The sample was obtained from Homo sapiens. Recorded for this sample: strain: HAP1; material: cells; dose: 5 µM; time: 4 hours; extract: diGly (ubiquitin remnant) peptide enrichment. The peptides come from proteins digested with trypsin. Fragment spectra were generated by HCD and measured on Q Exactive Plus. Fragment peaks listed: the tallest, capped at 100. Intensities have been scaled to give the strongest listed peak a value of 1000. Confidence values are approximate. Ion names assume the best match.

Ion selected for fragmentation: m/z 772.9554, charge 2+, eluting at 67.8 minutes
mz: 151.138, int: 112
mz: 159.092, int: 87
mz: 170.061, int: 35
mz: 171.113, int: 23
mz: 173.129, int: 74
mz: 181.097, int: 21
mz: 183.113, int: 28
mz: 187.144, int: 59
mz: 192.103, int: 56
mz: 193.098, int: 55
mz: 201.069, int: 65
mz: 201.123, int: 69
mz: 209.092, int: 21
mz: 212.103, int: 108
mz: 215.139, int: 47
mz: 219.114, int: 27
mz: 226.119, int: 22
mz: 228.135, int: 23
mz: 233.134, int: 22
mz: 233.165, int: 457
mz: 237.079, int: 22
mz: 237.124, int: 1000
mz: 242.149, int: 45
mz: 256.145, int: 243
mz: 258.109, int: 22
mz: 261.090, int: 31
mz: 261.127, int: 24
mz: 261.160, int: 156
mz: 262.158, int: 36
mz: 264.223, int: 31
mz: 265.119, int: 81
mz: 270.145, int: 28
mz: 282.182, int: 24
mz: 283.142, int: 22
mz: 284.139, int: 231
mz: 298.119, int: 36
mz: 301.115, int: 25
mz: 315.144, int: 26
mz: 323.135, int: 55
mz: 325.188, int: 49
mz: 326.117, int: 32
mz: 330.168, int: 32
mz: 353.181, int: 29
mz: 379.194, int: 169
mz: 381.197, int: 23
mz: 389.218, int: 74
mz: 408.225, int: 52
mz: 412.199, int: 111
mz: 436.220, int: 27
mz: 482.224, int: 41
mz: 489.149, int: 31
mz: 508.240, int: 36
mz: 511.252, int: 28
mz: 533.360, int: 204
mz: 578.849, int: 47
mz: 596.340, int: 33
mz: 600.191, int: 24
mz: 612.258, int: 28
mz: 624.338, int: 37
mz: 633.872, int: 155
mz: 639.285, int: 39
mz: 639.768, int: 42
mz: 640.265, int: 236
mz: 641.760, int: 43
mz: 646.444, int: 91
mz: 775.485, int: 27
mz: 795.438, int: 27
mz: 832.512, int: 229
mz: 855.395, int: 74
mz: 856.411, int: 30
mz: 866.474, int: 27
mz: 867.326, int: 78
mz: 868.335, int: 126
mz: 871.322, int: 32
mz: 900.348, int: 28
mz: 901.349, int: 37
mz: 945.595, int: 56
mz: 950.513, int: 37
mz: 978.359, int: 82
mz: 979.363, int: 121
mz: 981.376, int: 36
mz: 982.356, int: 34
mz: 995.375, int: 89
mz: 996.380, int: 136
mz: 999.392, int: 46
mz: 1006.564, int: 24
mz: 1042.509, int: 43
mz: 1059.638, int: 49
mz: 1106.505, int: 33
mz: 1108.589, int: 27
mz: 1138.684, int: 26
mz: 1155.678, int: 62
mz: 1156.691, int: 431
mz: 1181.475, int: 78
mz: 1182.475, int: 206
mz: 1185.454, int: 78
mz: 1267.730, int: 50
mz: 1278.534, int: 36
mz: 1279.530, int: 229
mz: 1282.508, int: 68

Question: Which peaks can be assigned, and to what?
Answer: {"233.165": "a_2", "1156.691": "y_11", "832.512": "y_8", "533.360": "y_5", "261.160": "b_2", "633.872": "y_12-18^2", "151.138": "y_1", "646.444": "y_6", "389.218": "b_3", "945.595": "y_9", "1267.730": "y_12-17", "325.188": "internal-PNI", "1059.638": "y_10", "578.849": "y_11^2", "624.338": "internal-PNIGEL", "264.223": "y_2", "511.252": "internal-PNIGE", "270.145": "internal-PTA", "775.485": "y_7", "1138.684": "y_11-18"}

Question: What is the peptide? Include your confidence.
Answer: FIQPNIGELPTALK(+4.03)
Confidence: 0.99

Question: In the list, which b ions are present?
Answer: b2 and b3.

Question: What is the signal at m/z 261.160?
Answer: m/z 261.160 is labelled b_2, which refers to the first 2 residues (FI), charge 1+.

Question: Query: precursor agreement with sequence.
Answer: Theory gives m/z 772.9529; the error is then +3.3 ppm.